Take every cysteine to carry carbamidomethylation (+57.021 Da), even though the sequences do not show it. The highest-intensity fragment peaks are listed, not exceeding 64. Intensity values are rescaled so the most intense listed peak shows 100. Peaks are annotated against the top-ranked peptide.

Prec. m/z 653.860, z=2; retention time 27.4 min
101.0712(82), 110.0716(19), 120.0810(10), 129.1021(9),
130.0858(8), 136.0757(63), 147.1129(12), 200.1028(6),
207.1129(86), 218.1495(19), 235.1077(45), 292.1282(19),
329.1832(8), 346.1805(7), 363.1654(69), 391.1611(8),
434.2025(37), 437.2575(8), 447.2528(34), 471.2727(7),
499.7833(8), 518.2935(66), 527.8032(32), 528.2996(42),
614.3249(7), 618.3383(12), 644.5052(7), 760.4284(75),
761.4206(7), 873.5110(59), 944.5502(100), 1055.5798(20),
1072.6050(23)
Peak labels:
  944.5502 y8
  207.1129 a2
  101.0712 imm(Q)
  760.4284 y6
  363.1654 b3
  518.2935 y5
  136.0757 imm(Y)
  873.5110 y7
  235.1077 b2
  528.2996 y9-NH3++
  434.2025 b4
  447.2528 y4
  527.8032 y9-H2O++
  1072.6050 y9
  1055.5798 y9-NH3
  218.1495 y2
  292.1282 int. YQ
  147.1129 y1
  618.3383 y10++
  129.1021 y1-H2O
  437.2575 y7++
  130.0858 y1-NH3
  329.1832 y3-NH3
  200.1028 int. QA
First choice: AYQALK[+114.0429]ATQAK, probability 0.99
Modified residues: a diglycine remnant of ubiquitin on K6
Monoisotopic mass: 1305.7041 Da
Bonds covered: 9 of 10
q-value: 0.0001
Species: Mus musculus

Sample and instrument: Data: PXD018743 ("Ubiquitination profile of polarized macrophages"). Species sampled: Mus musculus. Experimental condition: material: macrophages; treatment: interleukin-4; extract: K-ε-GG ubiquitin remnant peptide enrichment. The protease used was trypsin. Measured on Q Exactive (HCD).